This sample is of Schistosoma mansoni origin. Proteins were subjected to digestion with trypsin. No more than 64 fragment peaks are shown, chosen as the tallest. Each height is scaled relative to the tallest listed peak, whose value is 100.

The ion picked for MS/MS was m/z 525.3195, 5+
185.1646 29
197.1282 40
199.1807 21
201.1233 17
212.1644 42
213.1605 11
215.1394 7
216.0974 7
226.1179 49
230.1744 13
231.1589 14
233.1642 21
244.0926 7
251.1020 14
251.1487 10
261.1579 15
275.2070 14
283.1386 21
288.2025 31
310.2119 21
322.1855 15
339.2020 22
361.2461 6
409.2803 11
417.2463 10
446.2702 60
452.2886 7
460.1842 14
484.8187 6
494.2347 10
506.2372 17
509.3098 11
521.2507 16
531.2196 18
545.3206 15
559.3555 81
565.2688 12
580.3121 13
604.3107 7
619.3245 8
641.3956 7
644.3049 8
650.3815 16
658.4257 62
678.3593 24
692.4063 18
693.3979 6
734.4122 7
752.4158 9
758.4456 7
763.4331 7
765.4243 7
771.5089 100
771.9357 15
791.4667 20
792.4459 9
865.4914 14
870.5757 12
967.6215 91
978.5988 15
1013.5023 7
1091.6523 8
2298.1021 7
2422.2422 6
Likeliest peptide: NELHALLDKPQLLGIPVLVLGNKK (confident)
Formula: C121H208N32O32
Precursor mass error: -0.8 ppm
Share of listed intensity explained: 61%
Cleavages seen: 12 of 23
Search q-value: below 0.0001
Source protein: ADP-ribosylation factor-like 10, arl10 (G4VC98)
Residues: 109-132
Organism: Schistosoma mansoni
Order not shown by the fragments: N1-E2, L3-H4, L7-G14, G21-N22
Labelled peaks:
  275.2070 y2
  446.2702 y4
  559.3555 y5
  658.4257 y6
  771.5089 y7
  870.5757 y8
  967.6215 y9
  244.0926 b2
  494.2347 b4
  565.2688 b5
  283.1386 b5^2
  678.3593 b6
  771.9357 b14^2
  641.3956 y6-17
  734.4122 b13-18^2
  216.0974 a2
  185.1646 internal VL-28
  197.1282 internal PV
  213.1605 internal VL
  226.1179 internal PQ
  251.1487 internal LH
  310.2119 internal IPV
  322.1855 internal LHA
  339.2020 internal PQL
  409.2803 internal PVLV
  452.2886 internal PQLL
  509.3098 internal PQLLG